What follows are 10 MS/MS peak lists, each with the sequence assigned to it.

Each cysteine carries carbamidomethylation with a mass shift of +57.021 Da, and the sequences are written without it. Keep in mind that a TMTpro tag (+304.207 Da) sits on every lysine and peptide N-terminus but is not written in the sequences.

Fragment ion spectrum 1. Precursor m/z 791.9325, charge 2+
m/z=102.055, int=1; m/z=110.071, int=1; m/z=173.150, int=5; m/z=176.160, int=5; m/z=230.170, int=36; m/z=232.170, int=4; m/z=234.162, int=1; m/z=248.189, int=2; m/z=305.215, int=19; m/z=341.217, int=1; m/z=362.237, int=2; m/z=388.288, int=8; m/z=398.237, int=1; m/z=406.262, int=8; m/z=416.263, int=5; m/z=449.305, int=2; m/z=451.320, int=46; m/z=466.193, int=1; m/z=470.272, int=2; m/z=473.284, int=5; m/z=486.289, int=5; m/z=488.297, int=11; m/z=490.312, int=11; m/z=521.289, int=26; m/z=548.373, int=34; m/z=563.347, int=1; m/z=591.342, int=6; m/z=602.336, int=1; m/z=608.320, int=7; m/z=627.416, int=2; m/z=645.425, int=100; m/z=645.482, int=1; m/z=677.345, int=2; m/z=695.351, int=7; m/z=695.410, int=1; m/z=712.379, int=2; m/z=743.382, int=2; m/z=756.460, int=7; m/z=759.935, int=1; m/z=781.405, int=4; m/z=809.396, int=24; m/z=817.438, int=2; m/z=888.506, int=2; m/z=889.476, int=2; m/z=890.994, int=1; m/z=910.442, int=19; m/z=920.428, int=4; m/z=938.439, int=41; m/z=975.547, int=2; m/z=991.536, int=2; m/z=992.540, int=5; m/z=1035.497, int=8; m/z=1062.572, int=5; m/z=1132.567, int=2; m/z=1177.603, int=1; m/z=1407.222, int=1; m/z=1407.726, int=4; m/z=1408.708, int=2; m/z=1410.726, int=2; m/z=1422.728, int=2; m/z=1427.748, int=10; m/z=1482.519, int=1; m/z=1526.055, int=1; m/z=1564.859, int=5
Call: TDSSNEPPK
How sure: confident
Elemental formula: C55[13C]14H113N13[15N]4O24
Monoisotopic mass: 1581.8495 Da
Bond coverage: 8 of 8
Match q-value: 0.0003
Annotation:
- 645.425: y3
- 451.320: y1
- 938.439: b6
- 548.373: y2
- 521.289: b2
- 809.396: b5
- 910.442: a6
- 305.215: whole tag
- 1035.497: b7
- 406.262: b1
- 695.351: b4
- 608.320: b3
- 756.460: y4-18
- 1062.572: y7
- 920.428: b6-18
- 781.405: a5
- 627.416: y3-18
- 975.547: y6
- 888.506: y5
- 677.345: b4-18
- 102.055: E immonium
- 1177.603: y8

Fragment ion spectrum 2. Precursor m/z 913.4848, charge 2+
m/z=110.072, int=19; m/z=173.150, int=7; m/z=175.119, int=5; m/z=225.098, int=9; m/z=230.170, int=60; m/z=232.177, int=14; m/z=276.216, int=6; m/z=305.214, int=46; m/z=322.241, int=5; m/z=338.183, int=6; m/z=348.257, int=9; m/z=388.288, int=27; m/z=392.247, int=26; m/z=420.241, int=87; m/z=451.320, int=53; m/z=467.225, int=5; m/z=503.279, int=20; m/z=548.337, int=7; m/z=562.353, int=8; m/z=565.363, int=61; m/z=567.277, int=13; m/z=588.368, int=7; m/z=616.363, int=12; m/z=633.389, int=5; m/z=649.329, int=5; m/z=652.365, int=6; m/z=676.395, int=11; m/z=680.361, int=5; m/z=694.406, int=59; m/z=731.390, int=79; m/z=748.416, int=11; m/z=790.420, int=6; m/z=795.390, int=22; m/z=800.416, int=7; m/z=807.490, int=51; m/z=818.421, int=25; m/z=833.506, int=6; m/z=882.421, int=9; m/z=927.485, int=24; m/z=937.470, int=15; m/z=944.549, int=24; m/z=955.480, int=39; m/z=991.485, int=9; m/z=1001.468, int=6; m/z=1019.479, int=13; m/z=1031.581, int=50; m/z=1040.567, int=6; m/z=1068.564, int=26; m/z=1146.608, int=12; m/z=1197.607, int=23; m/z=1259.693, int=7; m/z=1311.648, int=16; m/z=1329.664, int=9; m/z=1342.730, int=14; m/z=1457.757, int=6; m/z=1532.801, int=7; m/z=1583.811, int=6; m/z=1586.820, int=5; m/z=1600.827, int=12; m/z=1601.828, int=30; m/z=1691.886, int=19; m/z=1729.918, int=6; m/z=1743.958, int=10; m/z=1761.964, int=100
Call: DM(ox)LDSHLENK
How sure: confident
Elemental formula: C65[13C]14H130N16[15N]4O26S
Monoisotopic mass: 1824.9537 Da
Bond coverage: 9 of 9
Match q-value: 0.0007
Annotation:
- 420.241: b1
- 731.390: b4-64
- 565.363: y2
- 694.406: y3
- 451.320: y1
- 807.490: y4
- 1031.581: y6
- 305.214: whole tag
- 955.480: b6-64
- 1068.564: b7-64
- 392.247: a1
- 818.421: b5-64
- 944.549: y5
- 1197.607: b8-64
- 795.390: b4
- 503.279: b2-64
- 110.072: H immonium
- 1311.648: b9-64
- 1342.730: y9-64
- 1019.479: b6
- 567.277: b2
- 616.363: b3-64
- 1146.608: y7
- 676.395: y3-18
- 882.421: b5
- 225.098: int. SH
- 991.485: a6
- 548.337: y2-17
- 1259.693: y8
- 652.365: a3
- 338.183: int. SHL
- 1001.468: b6-18
- 680.361: b3
- 467.225: int. SHLE

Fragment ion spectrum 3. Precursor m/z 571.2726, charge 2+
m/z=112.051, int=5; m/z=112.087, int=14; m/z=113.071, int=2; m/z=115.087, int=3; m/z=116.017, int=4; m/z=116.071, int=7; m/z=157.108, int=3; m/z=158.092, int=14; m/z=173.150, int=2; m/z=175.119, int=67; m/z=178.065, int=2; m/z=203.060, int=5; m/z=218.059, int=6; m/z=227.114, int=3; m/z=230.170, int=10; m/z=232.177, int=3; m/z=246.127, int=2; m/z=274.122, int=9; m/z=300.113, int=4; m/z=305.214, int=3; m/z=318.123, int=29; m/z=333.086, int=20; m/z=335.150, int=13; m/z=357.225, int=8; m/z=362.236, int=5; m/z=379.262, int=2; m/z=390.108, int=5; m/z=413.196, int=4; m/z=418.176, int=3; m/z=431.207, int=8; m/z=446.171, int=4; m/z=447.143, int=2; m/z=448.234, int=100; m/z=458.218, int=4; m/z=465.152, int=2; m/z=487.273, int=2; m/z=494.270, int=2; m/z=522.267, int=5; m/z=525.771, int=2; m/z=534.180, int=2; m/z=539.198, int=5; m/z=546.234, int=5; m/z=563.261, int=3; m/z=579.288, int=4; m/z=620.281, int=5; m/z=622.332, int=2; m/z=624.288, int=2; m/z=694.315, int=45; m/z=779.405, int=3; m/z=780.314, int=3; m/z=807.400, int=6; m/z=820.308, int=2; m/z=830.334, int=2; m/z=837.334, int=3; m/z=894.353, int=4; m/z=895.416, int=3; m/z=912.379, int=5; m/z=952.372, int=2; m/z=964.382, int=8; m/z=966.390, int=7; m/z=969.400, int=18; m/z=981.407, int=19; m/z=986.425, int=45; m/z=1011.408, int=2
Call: GCGDLCR
How sure: confident
Elemental formula: C38[13C]7H77N13[15N]2O15S2
Monoisotopic mass: 1140.5341 Da
Bond coverage: 6 of 6
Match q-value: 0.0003
Annotation:
- 448.234: y3
- 175.119: y1
- 694.315: b4
- 318.123: y2-17
- 333.086: int. CGD
- 158.092: y1-17
- 112.087: R-17 immonium
- 335.150: y2
- 274.122: int. LC
- 431.207: y3-17
- 218.059: int. CG
- 807.400: b5
- 362.236: b1
- 620.281: y5
- 522.267: b2
- 546.234: y4-17
- 446.171: int. CGDL
- 579.288: b3
- 779.405: a5
- 157.108: y1-18
- 563.261: y4
- 780.314: y6
- 305.214: whole tag
- 246.127: int. LC-28
- 494.270: a2

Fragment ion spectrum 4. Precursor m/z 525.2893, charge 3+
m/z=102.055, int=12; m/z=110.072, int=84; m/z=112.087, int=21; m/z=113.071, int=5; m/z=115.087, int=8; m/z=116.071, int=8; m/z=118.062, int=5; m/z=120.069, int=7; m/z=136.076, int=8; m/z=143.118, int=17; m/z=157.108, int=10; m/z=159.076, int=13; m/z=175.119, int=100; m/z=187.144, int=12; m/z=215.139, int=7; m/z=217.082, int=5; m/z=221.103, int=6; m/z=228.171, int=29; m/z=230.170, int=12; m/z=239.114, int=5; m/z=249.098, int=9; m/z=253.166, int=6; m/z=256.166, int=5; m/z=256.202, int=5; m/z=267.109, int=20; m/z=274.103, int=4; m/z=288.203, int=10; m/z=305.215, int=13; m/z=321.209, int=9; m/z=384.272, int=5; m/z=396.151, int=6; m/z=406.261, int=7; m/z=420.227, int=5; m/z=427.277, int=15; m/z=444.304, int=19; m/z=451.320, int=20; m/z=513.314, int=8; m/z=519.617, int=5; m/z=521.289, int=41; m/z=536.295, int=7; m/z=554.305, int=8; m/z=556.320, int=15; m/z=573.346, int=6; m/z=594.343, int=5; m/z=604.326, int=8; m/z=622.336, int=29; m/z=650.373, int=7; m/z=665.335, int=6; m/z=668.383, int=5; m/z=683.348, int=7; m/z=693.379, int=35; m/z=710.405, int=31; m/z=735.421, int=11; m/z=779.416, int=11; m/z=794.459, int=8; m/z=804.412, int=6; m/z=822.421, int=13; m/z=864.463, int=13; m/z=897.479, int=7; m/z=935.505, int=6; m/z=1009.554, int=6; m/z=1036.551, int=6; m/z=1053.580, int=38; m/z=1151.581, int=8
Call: TDTLEHELRR
How sure: probable
Elemental formula: C60[13C]7H113N19[15N]2O22
Monoisotopic mass: 1572.8545 Da
Bond coverage: 8 of 9
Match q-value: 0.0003
Annotation:
- 175.119: y1
- 110.072: H immonium
- 521.289: b2
- 1053.580: y8
- 693.379: y5-17
- 710.405: y5
- 622.336: b3
- 112.087: R-17 immonium
- 267.109: int. EH
- 444.304: y3
- 556.320: y4-17
- 427.277: y3-17
- 864.463: b5
- 305.215: whole tag
- 822.421: y6-17
- 187.144: int. TL-28
- 102.055: E immonium
- 735.421: b4
- 157.108: y1-18
- 249.098: int. EH-18
- 1151.581: y9-17
- 604.326: b3-18
- 406.261: b1
- 536.295: int. HELR
- 215.139: int. TL
- 573.346: y4
- 935.505: y7-17
- 396.151: int. EHE
- 1036.551: y8-17
- 239.114: int. EH-28
- 217.082: int. DT
- 594.343: a3
- 519.617: precursor-17^3+
- 420.227: y6^2+

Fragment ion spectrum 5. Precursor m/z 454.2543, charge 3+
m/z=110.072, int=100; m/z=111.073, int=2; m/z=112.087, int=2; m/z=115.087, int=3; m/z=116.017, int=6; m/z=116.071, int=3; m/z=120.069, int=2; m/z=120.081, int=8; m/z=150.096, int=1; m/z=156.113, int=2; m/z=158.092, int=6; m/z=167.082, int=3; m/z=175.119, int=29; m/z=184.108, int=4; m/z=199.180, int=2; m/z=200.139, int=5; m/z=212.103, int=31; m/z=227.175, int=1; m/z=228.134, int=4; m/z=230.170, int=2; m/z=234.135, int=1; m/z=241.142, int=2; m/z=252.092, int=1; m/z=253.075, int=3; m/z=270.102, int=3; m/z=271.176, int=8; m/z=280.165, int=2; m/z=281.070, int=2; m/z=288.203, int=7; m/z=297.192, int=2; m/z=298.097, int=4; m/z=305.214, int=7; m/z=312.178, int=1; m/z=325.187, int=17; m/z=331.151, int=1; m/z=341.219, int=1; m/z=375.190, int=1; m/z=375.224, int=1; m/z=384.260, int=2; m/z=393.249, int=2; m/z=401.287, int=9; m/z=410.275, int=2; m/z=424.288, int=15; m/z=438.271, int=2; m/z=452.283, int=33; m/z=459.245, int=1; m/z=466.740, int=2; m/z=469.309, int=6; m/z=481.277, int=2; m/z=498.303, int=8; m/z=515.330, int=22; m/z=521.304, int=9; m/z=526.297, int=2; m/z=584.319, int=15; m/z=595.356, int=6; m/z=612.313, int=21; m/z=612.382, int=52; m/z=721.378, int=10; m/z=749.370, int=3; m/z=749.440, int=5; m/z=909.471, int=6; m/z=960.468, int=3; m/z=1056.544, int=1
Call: FCHPNIIR
How sure: confident
Elemental formula: C55[13C]7H98N16[15N]2O14S
Monoisotopic mass: 1359.7406 Da
Bond coverage: 7 of 7
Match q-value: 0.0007
Annotation:
- 110.072: H immonium
- 612.382: y5
- 452.283: b1
- 212.103: int. PN
- 175.119: y1
- 515.330: y4
- 612.313: b2
- 325.187: int. PNI
- 584.319: a2
- 424.288: a1
- 721.378: a3
- 401.287: y3
- 498.303: y4-17
- 120.081: F immonium
- 271.176: y2-17
- 305.214: whole tag
- 288.203: y2
- 595.356: y5-17
- 909.471: y7
- 158.092: y1-17
- 749.440: y6
- 200.139: int. NI-28
- 228.134: int. NI
- 298.097: int. CH
- 184.108: int. PN-28
- 749.370: b3
- 960.468: b5
- 270.102: int. CH-28
- 199.180: int. II-28
- 438.271: int. PNII
- 112.087: R-17 immonium
- 384.260: y3-17
- 227.175: int. II
- 375.190: b3^2+
- 341.219: int. NII
- 375.224: y6^2+

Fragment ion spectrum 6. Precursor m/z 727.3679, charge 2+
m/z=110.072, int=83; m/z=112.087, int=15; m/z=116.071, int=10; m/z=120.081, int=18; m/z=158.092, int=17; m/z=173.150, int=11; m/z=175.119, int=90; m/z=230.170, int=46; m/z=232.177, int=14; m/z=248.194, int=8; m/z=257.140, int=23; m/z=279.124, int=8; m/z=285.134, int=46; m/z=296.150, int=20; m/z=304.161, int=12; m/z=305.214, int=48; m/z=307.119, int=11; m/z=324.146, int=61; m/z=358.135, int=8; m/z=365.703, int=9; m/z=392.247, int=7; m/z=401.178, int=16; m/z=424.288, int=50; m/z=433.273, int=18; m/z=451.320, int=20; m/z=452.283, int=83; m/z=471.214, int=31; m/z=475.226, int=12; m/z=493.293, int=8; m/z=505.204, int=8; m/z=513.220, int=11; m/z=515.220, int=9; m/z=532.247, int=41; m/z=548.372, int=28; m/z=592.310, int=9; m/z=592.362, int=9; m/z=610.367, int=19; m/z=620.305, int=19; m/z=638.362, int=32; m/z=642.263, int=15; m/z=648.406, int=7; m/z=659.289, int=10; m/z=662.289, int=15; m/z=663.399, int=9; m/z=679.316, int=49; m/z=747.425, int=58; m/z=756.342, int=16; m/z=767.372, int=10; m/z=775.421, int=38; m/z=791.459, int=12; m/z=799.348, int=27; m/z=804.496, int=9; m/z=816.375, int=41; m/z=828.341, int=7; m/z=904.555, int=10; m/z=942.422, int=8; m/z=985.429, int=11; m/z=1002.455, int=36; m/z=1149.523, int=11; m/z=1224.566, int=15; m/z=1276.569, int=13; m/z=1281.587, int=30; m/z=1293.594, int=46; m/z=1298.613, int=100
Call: FWHFGGNER
How sure: confident
Elemental formula: C62[13C]7H93N17[15N]2O16
Monoisotopic mass: 1452.7223 Da
Bond coverage: 7 of 8
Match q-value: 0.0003
Annotation:
- 175.119: y1
- 110.072: H immonium
- 452.283: b1
- 324.146: int. WH
- 747.425: a3
- 424.288: a1
- 679.316: y6
- 305.214: whole tag
- 285.134: int. HF
- 532.247: y5
- 816.375: y7
- 775.421: b3
- 1002.455: y8
- 638.362: b2
- 471.214: int. WHF
- 799.348: y7-17
- 257.140: int. HF-28
- 296.150: int. WH-28
- 610.367: a2
- 120.081: F immonium
- 158.092: y1-17
- 401.178: y3-17
- 112.087: R-17 immonium
- 662.289: y6-17
- 475.226: y4
- 304.161: y2
- 985.429: y8-17
- 515.220: y5-17
- 358.135: int. GGNE

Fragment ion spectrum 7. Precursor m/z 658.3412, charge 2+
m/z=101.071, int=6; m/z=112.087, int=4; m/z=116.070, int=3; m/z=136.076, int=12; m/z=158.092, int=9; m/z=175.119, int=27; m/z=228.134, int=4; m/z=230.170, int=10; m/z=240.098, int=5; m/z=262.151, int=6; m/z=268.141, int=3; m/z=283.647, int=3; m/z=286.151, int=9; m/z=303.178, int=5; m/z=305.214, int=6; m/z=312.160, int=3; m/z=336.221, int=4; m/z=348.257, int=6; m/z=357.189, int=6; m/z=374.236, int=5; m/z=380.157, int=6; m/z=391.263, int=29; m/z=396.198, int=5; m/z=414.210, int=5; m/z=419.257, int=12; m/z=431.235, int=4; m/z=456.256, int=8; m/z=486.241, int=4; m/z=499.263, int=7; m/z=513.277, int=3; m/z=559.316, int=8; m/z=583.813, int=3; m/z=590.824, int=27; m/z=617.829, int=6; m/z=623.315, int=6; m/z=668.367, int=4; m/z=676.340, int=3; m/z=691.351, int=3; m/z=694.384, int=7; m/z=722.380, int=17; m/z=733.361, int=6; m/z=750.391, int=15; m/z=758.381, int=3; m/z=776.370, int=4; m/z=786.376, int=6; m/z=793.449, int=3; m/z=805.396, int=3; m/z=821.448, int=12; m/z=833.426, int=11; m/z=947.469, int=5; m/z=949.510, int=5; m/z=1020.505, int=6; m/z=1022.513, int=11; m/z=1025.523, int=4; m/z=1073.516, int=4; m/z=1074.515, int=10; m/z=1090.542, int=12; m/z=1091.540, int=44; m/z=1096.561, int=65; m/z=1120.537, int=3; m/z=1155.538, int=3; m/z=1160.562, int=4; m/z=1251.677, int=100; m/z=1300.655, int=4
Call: NM(ox)GYVQQR
How sure: confident
Elemental formula: C49[13C]7H91N15[15N]2O17S
Monoisotopic mass: 1314.6675 Da
Bond coverage: 7 of 7
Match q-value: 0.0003
Annotation:
- 391.263: a1
- 175.119: y1
- 722.380: b4-64
- 750.391: y6
- 821.448: b5-64
- 419.257: b1
- 136.076: Y immonium
- 833.426: y7-64
- 286.151: y2-17
- 158.092: y1-17
- 559.316: b3-64
- 733.361: y6-17
- 623.315: b3
- 305.214: whole tag
- 101.071: Q immonium
- 786.376: b4
- 949.510: b6-64
- 303.178: y2
- 414.210: y3-17
- 112.087: R-17 immonium
- 431.235: y3
- 758.381: a4
- 513.277: y4-17
- 676.340: y5-17

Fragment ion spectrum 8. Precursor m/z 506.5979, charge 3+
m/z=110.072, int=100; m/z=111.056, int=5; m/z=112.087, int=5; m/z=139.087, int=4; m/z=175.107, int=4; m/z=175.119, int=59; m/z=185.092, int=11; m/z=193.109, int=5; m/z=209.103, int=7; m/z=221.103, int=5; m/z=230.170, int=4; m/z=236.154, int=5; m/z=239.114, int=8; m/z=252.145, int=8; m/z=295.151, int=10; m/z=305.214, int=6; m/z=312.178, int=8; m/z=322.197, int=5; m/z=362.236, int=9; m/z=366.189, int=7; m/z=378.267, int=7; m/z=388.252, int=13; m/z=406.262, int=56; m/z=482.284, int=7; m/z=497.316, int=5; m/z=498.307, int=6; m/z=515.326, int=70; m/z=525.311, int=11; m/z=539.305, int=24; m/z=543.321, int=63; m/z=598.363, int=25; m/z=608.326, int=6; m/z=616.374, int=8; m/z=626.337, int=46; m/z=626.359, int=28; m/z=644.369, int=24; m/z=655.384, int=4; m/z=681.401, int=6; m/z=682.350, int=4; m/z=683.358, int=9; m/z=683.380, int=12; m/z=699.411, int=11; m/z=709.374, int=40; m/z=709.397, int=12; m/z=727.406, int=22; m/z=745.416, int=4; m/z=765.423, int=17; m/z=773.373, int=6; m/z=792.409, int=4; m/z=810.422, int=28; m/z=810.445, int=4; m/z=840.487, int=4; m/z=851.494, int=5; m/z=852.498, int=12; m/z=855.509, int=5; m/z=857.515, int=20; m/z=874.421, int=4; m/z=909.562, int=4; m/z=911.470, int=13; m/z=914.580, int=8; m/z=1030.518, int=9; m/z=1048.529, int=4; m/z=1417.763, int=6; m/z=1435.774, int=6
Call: THTTM(ox)SGVAHR
How sure: confident
Elemental formula: C56[13C]7H105N19[15N]2O20S
Monoisotopic mass: 1516.7741 Da
Bond coverage: 9 of 10
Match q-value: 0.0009
Annotation:
- 110.072: H immonium
- 515.326: a2
- 543.321: b2
- 175.119: y1
- 406.262: b1
- 626.337: y6
- 709.374: y7-64
- 810.422: y8-64
- 626.359: b3-18
- 644.369: b3
- 539.305: y5
- 727.406: b4-18
- 911.470: y9-64
- 525.311: b2-18
- 295.151: y2-17
- 312.178: y2
- 239.114: int. HT
- 616.374: a3
- 209.103: int. AH
- 482.284: y4
- 378.267: a1
- 366.189: y3-17
- 305.214: whole tag
- 773.373: y7
- 608.326: y6-18
- 221.103: int. HT-18
- 112.087: R-17 immonium
- 874.421: y8
- 1048.529: y10-64
- 745.416: b4

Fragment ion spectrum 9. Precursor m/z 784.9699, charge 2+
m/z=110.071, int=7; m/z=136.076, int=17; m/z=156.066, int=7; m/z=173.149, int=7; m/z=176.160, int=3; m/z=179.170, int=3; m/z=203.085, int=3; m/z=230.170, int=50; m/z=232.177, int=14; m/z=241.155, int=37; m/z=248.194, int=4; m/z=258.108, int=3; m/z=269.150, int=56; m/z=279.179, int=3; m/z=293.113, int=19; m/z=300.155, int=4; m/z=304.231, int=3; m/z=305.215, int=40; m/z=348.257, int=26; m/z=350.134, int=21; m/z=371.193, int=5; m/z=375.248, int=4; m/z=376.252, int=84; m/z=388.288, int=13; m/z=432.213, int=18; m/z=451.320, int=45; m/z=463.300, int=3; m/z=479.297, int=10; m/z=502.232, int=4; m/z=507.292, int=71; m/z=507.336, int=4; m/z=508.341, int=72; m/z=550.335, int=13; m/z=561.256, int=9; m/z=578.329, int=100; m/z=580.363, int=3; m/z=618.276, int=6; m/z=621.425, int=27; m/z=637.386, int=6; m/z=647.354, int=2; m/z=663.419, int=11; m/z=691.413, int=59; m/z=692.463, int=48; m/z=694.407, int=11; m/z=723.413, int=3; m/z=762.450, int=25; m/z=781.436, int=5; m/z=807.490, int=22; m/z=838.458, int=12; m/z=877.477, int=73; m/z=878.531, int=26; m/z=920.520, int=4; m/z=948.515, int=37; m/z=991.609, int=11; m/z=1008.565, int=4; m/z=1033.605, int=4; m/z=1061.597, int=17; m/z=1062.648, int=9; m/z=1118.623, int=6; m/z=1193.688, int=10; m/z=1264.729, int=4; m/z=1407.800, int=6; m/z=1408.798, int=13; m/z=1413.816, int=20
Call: AMAIADALGK
How sure: confident
Elemental formula: C57[13C]14H123N13[15N]4O19S
Monoisotopic mass: 1567.9253 Da
Bond coverage: 9 of 9
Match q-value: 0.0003
Annotation:
- 578.329: b3
- 376.252: b1
- 877.477: b6
- 508.341: y2
- 507.292: b2
- 691.413: b4
- 692.463: y4
- 451.320: y1
- 305.215: whole tag
- 948.515: b7
- 621.425: y3
- 878.531: y6
- 348.257: a1
- 762.450: b5
- 807.490: y5
- 1061.597: b8
- 550.335: a3
- 663.419: a4
- 991.609: y7
- 1193.688: y9
- 479.297: a2
- 1062.648: y8
- 1118.623: b9
- 371.193: int. AIAD
- 1033.605: a8
- 920.520: a7
- 300.155: int. IAD
- 258.108: int. ADA
- 203.085: int. MA

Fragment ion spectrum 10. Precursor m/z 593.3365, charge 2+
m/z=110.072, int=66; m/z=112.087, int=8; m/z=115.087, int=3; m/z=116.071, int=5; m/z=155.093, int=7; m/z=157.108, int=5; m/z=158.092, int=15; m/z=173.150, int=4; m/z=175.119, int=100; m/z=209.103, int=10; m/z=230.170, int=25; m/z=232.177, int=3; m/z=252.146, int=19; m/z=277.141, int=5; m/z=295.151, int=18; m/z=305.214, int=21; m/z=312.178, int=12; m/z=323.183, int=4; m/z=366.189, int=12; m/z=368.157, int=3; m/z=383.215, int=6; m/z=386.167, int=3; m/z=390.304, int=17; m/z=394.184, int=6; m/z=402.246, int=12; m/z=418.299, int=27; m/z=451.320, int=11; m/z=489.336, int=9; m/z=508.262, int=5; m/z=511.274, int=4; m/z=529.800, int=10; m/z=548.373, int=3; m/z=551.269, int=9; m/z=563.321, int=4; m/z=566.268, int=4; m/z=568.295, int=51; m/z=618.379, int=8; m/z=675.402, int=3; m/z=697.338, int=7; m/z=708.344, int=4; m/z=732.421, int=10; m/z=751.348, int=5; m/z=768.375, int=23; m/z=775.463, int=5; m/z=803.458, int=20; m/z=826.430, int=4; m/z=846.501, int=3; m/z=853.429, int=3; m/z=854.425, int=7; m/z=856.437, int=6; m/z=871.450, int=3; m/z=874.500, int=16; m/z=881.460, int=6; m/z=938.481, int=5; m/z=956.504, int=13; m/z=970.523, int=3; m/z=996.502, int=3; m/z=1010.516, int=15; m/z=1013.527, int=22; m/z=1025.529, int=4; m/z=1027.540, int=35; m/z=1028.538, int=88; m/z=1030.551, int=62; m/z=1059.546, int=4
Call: IAEGGAAHR
How sure: confident
Elemental formula: C44[13C]7H85N15[15N]2O15
Monoisotopic mass: 1184.6587 Da
Bond coverage: 8 of 8
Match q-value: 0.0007
Annotation:
- 175.119: y1
- 110.072: H immonium
- 568.295: y6
- 418.299: b1
- 768.375: y8
- 305.214: whole tag
- 803.458: b6
- 295.151: y2-17
- 390.304: a1
- 874.500: b7
- 158.092: y1-17
- 312.178: y2
- 366.189: y3-17
- 732.421: b5
- 209.103: int. AH
- 489.336: b2
- 551.269: y6-17
- 618.379: b3
- 112.087: R-17 immonium
- 697.338: y7
- 383.215: y3
- 751.348: y8-17
- 775.463: a6
- 157.108: y1-18
- 511.274: y5
- 846.501: a7
- 675.402: b4

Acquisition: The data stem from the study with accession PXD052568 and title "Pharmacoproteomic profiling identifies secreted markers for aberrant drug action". The origin of the sample is Homo sapiens. Secretome or cell samples prepared by SP3 with trypsin/LysC digestion, TMT or TMTpro labelling, and high-pH reversed-phase fractionation. Nano-LC C18 (50 cm) separation, data-dependent HCD on Q Exactive or Orbitrap Fusion Lumos. The enzyme used for digestion was trypsin.